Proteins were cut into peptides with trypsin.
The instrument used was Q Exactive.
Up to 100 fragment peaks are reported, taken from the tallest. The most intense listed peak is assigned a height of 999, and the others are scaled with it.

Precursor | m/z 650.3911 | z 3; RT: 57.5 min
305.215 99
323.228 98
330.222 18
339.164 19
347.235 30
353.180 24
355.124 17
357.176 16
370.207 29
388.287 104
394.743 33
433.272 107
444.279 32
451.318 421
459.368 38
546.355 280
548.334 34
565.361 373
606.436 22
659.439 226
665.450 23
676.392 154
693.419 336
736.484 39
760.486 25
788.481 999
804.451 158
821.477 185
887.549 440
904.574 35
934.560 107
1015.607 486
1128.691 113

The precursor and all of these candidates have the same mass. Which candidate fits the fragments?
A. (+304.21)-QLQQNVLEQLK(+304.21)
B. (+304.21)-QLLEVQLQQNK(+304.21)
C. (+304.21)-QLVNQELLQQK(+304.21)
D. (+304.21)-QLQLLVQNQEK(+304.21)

Answer: B
Looking at matched b and y ions, we get 4 for A, 12 for B, 3 for C and 3 for D.

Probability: 99%
Fragment matches:
305.215 tag ion
339.164 internal EVQ-H2O
357.176 internal EVQ
370.207 internal QLQ
433.272 b1
451.318 y1
546.355 b2
548.334 y2-NH3
565.361 y2
659.439 b3
676.392 y3-NH3
693.419 y3
760.486 a4
788.481 b4
804.451 y4-NH3
821.477 y4
887.549 b5
934.560 y5
1015.607 b6
1128.691 b7